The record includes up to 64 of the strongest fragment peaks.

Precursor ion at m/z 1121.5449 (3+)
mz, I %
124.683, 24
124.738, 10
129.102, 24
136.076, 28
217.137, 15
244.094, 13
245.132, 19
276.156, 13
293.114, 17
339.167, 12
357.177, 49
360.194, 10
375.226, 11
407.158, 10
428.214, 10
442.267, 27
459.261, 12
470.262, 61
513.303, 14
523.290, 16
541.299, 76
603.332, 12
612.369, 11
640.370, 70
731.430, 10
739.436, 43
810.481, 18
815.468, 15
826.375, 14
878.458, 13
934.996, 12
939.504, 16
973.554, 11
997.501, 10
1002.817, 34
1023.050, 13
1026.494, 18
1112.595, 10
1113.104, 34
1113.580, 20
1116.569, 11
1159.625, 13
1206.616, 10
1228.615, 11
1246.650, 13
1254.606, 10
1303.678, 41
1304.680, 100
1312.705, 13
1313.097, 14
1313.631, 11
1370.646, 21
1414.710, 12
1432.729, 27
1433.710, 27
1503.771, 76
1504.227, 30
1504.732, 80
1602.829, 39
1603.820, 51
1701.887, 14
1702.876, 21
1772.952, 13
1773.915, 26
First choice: YENEGYPVYVLKDPINVDLDSIYDRIME [uncertain]
Measured neutral mass: 3361.613 Da
Fragment matches: 136.08 immonium Y, 1026.49 y8, 293.11 b2, 826.38 y6, 1246.65 y21-H2O++, 1254.61 y10, 407.16 b3, 997.50 b17++

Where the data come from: The study covers Nitratidesulfovibrio vulgaris str. Hildenborough and Methanococcus maripaludis S2. The enzyme used for digestion was trypsin. Run on Orbitrap Exploris 480, fragmented with HCD.